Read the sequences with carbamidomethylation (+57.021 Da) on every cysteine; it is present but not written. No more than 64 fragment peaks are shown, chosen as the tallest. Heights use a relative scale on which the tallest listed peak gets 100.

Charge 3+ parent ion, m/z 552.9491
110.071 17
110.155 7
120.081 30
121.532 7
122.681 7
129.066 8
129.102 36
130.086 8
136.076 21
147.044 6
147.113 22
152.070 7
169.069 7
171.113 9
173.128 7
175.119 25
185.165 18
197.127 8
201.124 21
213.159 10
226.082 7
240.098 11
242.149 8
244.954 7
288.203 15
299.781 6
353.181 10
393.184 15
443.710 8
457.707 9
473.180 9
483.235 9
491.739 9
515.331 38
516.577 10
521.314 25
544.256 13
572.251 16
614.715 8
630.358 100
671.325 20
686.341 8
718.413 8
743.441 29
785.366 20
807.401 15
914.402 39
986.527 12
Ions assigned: 175.12 y1+ +R, 288.20 y2+ +L, 515.33 y4+ +NI, 630.36 y5+ +D, 743.44 y6+ +I, 986.53 y8+ +NE, 473.18 b4+, 572.25 b5+ +V, 671.33 b6+ +V, 785.37 b7+ +N, 393.18 b7++, 914.40 b8+ +E, 457.71 b8++, 544.26 a5+, 110.07 imm. H
Best candidate: M[Oxidation]TSHVVNEIDNILR [99%]
Modifications: oxidation on M1
Formula: C69H117N21O24S
Calculated monoisotopic mass: 1655.8301 Da
Error: -2.8 ppm
Matched intensity: 49%
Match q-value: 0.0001
Precursor neutral mass: 1655.825 Da
Stretches of unproven order: M1-H4, N11-I12

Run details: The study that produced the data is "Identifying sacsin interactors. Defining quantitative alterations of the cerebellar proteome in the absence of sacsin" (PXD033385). The study covers Homo sapiens and Mus musculus. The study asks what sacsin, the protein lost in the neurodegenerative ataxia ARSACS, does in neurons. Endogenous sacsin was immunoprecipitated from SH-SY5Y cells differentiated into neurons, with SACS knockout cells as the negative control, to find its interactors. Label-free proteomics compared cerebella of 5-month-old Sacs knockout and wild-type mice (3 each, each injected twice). Recorded for this sample: strain: C57BL/6; material: cerebellum; genotype: wild type; extract: whole tissue lysate (8 M urea); method: Orbitrap Exploris 480. Protease: trypsin. The spectra were recorded with HCD fragmentation.